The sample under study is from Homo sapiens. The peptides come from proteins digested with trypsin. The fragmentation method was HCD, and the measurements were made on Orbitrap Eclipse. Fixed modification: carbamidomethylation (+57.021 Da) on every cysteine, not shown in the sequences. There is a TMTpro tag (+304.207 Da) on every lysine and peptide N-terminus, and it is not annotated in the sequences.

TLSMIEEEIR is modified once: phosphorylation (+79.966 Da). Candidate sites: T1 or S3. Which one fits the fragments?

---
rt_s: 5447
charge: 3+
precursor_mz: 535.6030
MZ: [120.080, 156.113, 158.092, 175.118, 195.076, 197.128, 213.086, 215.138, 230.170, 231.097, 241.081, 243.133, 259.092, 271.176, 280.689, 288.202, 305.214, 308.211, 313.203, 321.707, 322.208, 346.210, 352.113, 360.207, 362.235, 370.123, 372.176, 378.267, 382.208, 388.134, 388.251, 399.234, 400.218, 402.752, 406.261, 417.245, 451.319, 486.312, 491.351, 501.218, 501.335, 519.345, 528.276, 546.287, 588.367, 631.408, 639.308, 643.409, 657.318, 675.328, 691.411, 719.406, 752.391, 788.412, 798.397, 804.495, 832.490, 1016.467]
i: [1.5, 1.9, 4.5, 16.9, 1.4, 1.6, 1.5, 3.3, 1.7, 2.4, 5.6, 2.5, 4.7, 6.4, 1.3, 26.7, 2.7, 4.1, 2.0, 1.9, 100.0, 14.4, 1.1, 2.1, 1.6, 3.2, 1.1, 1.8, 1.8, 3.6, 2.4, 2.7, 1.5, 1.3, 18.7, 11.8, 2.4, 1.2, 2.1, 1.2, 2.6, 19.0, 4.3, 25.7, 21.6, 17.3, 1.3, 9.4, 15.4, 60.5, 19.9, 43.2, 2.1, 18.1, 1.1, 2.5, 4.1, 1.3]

The answer is S3, corresponding to TLS(+79.97)MIEEEIR. Compatible with b(1) at 406.261 and b(2) at 519.345: S3. Not compatible: T1.

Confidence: 99%
Ion assignments:
  158.092 y(1)-NH3
  175.118 y(1)
  215.138 int(IE-CO)
  231.097 int(EE-CO)
  241.081 int(EE-H2O)
  243.133 int(IE)
  259.092 int(EE)
  271.176 y(2)-NH3
  288.202 y(2)
  305.214 tag ion
  370.123 int(EEE-H2O)
  372.176 int(IEE)
  378.267 a(1)
  388.134 int(EEE)
  399.234 y(3)-H2O
  400.218 y(3)-NH3
  406.261 b(1)
  417.245 y(3)
  491.351 a(2)
  501.218 int(IEEE)
  501.335 b(2)-H2O
  519.345 b(2)
  528.276 y(4)-H2O
  546.287 y(4)
  588.367 b(3)-H3PO4
  657.318 y(5)-H2O
  675.328 y(5)
  719.406 b(4)-H3PO4
  788.412 y(6)
  832.490 b(5)-H3PO4